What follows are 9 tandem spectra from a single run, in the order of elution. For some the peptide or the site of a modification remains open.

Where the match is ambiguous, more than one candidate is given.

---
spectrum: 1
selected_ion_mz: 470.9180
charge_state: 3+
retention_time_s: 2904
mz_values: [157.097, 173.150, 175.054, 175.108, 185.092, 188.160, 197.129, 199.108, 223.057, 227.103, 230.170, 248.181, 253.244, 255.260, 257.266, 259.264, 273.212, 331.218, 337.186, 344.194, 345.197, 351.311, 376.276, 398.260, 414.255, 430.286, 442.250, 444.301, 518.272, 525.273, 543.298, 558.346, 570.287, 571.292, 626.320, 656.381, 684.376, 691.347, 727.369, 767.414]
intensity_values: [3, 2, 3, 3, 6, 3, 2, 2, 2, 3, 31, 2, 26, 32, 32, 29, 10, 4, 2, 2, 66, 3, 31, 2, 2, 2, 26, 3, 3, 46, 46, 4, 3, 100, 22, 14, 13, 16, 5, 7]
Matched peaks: 376.28 = y1 +K[+229.1629]; 525.27 = y2 +C[+45.9877]; 626.32 = y3 +T; 727.37 = y4 +T; 345.20 = b1 +[+229.1629]-D; 442.25 = b2 +P; 571.29 = b3 +E; 684.38 = b4 +L; 767.41 = b5-H2O; 414.26 = a2; 543.30 = a3; 656.38 = a4; 199.11 = PE-CO internal; 227.10 = PE internal; 230.17 = whole tag
Hits:
* [+229.1629]-DPELTTC[+45.9877]K[+229.1629] - fairly confident, 90%

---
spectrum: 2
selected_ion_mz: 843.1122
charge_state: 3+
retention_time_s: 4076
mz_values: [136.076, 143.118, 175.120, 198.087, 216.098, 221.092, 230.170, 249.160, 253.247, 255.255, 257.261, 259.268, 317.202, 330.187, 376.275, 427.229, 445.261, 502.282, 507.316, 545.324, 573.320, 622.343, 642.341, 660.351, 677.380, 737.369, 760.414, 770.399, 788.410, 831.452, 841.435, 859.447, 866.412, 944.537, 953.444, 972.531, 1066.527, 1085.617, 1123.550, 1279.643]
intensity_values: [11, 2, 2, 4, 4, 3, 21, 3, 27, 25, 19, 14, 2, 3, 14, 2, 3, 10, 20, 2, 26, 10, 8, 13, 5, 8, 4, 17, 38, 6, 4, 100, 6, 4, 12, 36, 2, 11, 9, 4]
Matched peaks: 376.28 = y1 +K(tmt); 507.32 = y2 +M; 622.34 = y3 +D; 737.37 = y4 +D; 866.41 = y5 +E; 953.44 = y6 +S; 1066.53 = y7 +L; 1123.55 = y8 +G; 1279.64 = y10 +GV; 317.20 = b1 +(tmt)-S; 445.26 = b2 +Q; 502.28 = b3 +G; 573.32 = b4 +A; 660.35 = b5 +S; 788.41 = b6 +Q; 859.45 = b7 +A; 972.53 = b8 +I; 1085.62 = b9 +L; 642.34 = b5-H2O; 770.40 = b6-H2O; 841.44 = b7-H2O; 545.32 = a4; 760.41 = a6; 831.45 = a7; 944.54 = a8; 198.09 = SQ-H2O internal; 216.10 = SQ internal; 221.09 = YG internal; 136.08 = Y immonium; 230.17 = whole tag
Hits:
* (tmt)-SQGASQAILYGVGLSEDDMK(tmt) - confident, 99%
PTMs: a TMT 6/10/11-plex tag on the N-terminus and a TMT 6/10/11-plex tag on K20
Precursor mass error: +4.2 ppm
Bond coverage: 18 of 19

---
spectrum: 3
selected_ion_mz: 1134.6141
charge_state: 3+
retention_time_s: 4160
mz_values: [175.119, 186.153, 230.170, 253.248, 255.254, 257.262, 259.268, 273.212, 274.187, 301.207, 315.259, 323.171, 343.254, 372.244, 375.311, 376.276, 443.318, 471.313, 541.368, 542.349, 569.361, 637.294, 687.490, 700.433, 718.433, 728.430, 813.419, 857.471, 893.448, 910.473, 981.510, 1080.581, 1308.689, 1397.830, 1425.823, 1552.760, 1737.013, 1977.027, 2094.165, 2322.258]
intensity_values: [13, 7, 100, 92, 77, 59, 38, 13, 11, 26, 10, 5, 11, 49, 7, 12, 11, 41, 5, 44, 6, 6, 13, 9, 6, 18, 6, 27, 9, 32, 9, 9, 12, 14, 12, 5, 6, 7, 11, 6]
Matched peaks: 175.12 = y1 +R; 274.19 = y2 +V; 813.42 = y7; 910.47 = y8 +P; 981.51 = y9 +A; 1080.58 = y10 +V; 1308.69 = y12 +VE; 1552.76 = y14 +ED; 1977.03 = y18; 301.21 = b1 +(tmt)-A; 372.24 = b2 +A; 471.31 = b3 +V; 542.35 = b4 +A; 728.43 = b5 +W; 857.47 = b6 +E; 1425.82 = b9 +PNK(tmt); 1737.01 = b12 +PLT; 2094.17 = b15 +IED; 2322.26 = b17 +VE; 893.45 = y8-NH3; 273.21 = a1; 443.32 = a3; 700.43 = a5; 1397.83 = a9; 323.17 = PPQ internal; 569.36 = PNK(tmt) internal; 637.29 = PPQANE internal; 230.17 = whole tag
Hits:
* (tmt)-AAVAWEPNK(tmt)PLTIEDVEVAPPQANEVR - fairly confident, 90%
PTMs: a TMT 6/10/11-plex tag on the N-terminus and a TMT 6/10/11-plex tag on K9
Precursor mass error: -5.6 ppm
Bond coverage: 16 of 26

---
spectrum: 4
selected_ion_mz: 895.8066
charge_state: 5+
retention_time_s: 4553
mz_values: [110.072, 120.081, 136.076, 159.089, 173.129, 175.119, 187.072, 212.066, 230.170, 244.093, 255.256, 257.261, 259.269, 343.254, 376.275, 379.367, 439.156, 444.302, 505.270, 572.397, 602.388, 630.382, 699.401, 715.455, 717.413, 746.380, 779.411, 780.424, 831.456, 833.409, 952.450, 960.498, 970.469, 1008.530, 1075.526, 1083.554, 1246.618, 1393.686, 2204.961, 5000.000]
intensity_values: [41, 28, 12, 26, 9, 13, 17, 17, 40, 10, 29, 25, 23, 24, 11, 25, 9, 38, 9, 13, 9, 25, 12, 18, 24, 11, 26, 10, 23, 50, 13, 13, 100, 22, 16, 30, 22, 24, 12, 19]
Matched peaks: 175.12 = y1 +R; 746.38 = y6; 833.41 = y7 +S; 970.47 = y8 +H; 1083.55 = y9 +I; 1246.62 = y10 +Y; 1393.69 = y11 +F; 343.25 = b1 +[+229.1629]-L; 444.30 = b2 +T; 630.38 = b3 +W; 717.41 = b4 +S; 831.46 = b5 +N; 960.50 = b6 +E; 1075.53 = b7 +D; 2204.96 = b18; 699.40 = b4-H2O; 602.39 = a3; 187.07 = EG internal; 244.09 = NE internal; 439.16 = HEGD internal; 110.07 = H immonium; 120.08 = F immonium; 136.08 = Y immonium; 159.09 = W immonium; 230.17 = whole tag
Hits:
* [+229.1629]-LTWSNEDGTGTM[+15.9949]DIHEGDVC[+45.9877]SLGEGSVFYIHSNLESQR - fairly confident, 90%

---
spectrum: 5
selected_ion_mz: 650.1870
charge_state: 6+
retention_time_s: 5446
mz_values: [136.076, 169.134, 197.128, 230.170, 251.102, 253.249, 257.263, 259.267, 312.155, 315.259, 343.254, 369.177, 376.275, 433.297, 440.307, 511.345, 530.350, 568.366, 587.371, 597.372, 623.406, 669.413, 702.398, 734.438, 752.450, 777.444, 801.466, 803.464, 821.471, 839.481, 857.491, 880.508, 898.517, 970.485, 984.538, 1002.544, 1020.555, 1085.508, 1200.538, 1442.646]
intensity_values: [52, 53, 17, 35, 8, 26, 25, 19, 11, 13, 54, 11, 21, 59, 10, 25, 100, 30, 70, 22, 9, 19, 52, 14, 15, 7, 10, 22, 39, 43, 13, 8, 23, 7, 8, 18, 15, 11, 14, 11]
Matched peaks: 376.28 = y1 +K(tmt); 433.30 = y2 +G; 530.35 = y3 +P; 587.37 = y4 +G; 343.25 = b1 +(tmt)-L; 440.31 = b2 +P; 511.35 = b3 +A; 568.37 = b4 +G; 669.41 = b5 +T; 857.49 = b7 +TS; 1020.56 = b8 +Y; 880.51 = y7-NH3; 752.45 = b6-H2O; 839.48 = b7-H2O; 1002.54 = b8-H2O; 315.26 = a1; 169.13 = PV-CO internal; 197.13 = PV internal; 251.10 = SY internal; 136.08 = Y immonium; 230.17 = whole tag
Hits:
* (tmt)-LPAGTTSYLVNQDDEEDLRLVDLVIPVNGPGK(tmt) - fairly confident, 90%
PTMs: a TMT 6/10/11-plex tag on the N-terminus and a TMT 6/10/11-plex tag on K32
Precursor mass error: -5.2 ppm
Bond coverage: 11 of 31

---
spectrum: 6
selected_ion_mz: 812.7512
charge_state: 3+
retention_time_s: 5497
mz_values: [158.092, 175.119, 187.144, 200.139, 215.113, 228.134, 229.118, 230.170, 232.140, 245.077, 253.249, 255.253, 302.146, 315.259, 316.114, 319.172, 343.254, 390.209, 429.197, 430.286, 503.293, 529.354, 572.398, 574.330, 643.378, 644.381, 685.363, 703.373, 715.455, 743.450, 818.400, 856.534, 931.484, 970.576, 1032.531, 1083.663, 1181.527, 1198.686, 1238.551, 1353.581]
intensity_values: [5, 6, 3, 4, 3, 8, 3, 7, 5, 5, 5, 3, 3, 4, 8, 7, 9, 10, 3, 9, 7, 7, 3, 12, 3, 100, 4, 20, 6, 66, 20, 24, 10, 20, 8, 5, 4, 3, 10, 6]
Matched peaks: 175.12 = y1 +R; 232.14 = y2 +G; 319.17 = y3 +S; 390.21 = y4 +A; 503.29 = y5 +L; 574.33 = y6 +A; 703.37 = y7 +E; 818.40 = y8 +D; 931.48 = y9 +I; 1032.53 = y10 +T; 1181.53 = y11 +C[+45.9877]; 1238.55 = y12 +G; 1353.58 = y13 +D; 343.25 = b1 +[+229.1629]-I; 430.29 = b2 +S; 529.35 = b3 +V; 644.38 = b4 +D; 743.45 = b5 +V; 856.53 = b6 +L; 970.58 = b7 +N; 1083.66 = b8 +L; 1198.69 = b9 +D; 158.09 = y1-NH3; 215.11 = y2-NH3; 302.15 = y3-NH3; 685.36 = y7-H2O; 315.26 = a1; 715.46 = a5; 200.14 = LN-CO internal; 228.13 = LN internal; 229.12 = LD internal; 245.08 = DE internal; 316.11 = DEA internal; 429.20 = IDEA internal; 230.17 = whole tag
Hits:
* [+229.1629]-ISVDVLNLDGC[+45.9877]TIDEALASGR - fairly confident, 90%

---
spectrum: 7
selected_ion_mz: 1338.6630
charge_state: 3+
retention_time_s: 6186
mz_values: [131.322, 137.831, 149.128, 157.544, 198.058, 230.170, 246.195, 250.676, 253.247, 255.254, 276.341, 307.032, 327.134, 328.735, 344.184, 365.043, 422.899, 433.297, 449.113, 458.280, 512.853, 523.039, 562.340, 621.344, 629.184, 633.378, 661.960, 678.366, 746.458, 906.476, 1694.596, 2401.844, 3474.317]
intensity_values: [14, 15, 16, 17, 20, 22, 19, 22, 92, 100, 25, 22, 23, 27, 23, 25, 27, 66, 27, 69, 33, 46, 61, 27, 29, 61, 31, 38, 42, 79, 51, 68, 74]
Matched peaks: 433.30 = y2 +GK(tmt); 562.34 = y3 +E; 633.38 = y4 +A; 746.46 = y5 +L; 458.28 = b2 +(tmt)-LD; 621.34 = b3 +Y; 678.37 = b4 +G; 906.48 = b6 +VE; 230.17 = whole tag
Hits:
* (tmt)-LDYGVELQDTVM(ox)MGADYYQTESEIASLLAEGK(tmt) - tentative, 45%
* (tmt)-LDYGVELQDTVMM(ox)GADYYQTESEIASLLAEGK(tmt) - tentative, 40%
Too few site-determining ions to place the modification firmly.

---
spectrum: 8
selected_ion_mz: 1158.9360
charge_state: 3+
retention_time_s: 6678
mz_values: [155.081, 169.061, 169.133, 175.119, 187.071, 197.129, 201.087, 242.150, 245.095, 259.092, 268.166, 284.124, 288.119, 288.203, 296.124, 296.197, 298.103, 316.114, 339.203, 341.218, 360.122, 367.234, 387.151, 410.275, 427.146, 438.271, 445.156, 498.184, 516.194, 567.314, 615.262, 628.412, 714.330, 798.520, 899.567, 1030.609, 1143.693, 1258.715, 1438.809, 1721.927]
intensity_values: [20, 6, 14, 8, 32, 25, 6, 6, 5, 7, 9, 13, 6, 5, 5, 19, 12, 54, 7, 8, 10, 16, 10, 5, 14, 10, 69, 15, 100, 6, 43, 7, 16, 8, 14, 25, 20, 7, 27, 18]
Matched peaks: 175.12 = y1 +R; 288.20 = y2 +L; 628.41 = y5 +QLV; 798.52 = y7 +AV; 899.57 = y8 +T; 1030.61 = y9 +M; 1143.69 = y10 +I; 1258.72 = y11 +D; 187.07 = b2 +(ac)-SG; 316.11 = b3 +E; 445.16 = b4 +E; 516.19 = b5 +A; 615.26 = b6 +V; 714.33 = b7 +V; 1438.81 = y13-CH4SO; 1721.93 = y16-CH4SO; 169.06 = b2-H2O; 298.10 = b3-H2O; 427.15 = b4-H2O; 498.18 = b5-H2O; 288.12 = a3; 155.08 = PG internal; 169.13 = PV-CO internal; 197.13 = PV internal; 201.09 = EA internal; 242.15 = QL internal; 245.10 = PM(ox) internal; 259.09 = EE internal; 268.17 = PGI internal; 284.12 = PGE internal; 296.20 = PVV internal; 339.20 = VAAP internal; 341.22 = VQL internal; 360.12 = PM(ox)D internal; 367.23 = PVVA internal; 387.15 = GEEA internal; 438.27 = PVVAA internal
Hits:
* (ac)-SGEEAVVAAEPVVAAPGIPGEPM(ox)DIMTAVQLVLR - fairly confident, 85%
PTMs: acetylation on the N-terminus and oxidation on M23
Precursor mass error: +2.2 ppm
Bond coverage: 14 of 33

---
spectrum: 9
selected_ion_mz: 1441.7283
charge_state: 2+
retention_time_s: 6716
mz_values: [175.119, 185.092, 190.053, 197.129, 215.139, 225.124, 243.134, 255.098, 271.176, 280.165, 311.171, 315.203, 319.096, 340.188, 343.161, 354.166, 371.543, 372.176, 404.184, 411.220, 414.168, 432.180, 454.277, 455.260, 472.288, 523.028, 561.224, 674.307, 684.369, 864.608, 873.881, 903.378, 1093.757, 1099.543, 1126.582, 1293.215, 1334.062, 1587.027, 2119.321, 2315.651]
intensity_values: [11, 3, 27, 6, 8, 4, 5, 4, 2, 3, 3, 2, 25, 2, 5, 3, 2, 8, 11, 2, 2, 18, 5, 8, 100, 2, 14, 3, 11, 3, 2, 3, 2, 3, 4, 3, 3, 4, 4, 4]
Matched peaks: 175.12 = y1 +R; 472.29 = y4 +PSL; 684.37 = y6 +PD; 1126.58 = y10; 190.05 = b1 +(ac)-M(ox); 319.10 = b2 +E; 432.18 = b3 +I; 561.22 = b4 +E; 674.31 = b5 +L; 903.38 = b7 +ND; 271.18 = y2-NH3; 454.28 = y4-H2O; 455.26 = y4-NH3; 255.10 = b2-CH4SO; 414.17 = b3-H2O; 404.18 = a3; 185.09 = PS internal; 215.14 = EI-CO internal; 225.12 = EI-H2O internal; 243.13 = EI internal; 343.16 = LND internal; 354.17 = EIE-H2O internal; 372.18 = EIE internal
Hits:
* (ac)-M(ox)EIELNDLIADLQSLNQSLPDPSLR - fairly confident, 90%
PTMs: acetylation on the N-terminus and oxidation on M1
Precursor mass error: +1.4 ppm
Bond coverage: 10 of 24

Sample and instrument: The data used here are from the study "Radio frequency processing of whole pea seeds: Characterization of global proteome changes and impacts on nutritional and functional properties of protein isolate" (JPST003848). Organism of origin: Lathyrus oleraceus subsp. oleraceus. The sample: material: seed protein isolate. The enzyme used for digestion was trypsin. The spectra were recorded on Q Exactive.